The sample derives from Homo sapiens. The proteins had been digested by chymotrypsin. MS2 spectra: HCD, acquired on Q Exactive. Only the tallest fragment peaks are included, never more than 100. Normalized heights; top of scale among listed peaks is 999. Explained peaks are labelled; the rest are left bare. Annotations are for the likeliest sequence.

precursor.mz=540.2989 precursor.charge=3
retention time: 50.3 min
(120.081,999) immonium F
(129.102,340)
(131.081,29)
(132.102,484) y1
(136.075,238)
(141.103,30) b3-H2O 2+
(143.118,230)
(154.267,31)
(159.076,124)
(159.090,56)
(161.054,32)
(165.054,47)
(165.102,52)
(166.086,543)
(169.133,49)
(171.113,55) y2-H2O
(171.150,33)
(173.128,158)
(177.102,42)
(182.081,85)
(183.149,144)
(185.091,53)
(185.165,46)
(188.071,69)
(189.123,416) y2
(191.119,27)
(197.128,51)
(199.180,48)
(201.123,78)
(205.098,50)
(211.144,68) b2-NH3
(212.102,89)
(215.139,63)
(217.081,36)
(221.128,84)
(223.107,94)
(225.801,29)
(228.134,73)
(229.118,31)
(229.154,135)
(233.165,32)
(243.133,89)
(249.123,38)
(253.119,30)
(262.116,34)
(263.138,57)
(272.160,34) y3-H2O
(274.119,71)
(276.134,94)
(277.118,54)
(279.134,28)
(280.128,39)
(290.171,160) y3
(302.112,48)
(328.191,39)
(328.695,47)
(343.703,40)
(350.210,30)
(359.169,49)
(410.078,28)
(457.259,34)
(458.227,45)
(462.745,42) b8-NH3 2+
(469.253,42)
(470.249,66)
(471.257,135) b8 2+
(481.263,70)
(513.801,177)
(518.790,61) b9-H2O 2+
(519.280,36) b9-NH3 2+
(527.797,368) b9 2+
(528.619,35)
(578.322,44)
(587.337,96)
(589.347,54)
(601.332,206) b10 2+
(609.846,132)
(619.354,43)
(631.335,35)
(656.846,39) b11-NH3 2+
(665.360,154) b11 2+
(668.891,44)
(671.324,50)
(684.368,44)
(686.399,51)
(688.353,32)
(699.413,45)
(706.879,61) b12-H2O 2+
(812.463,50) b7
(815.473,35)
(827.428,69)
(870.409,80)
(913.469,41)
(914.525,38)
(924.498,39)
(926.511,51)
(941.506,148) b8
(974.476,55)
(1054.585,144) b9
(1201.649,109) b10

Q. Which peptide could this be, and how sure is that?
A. KVAERLDEIFQTGL - very strong, 99%

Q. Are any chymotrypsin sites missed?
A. missed=2; after L6 and F10.

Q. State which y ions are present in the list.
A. y1, y2 and y3.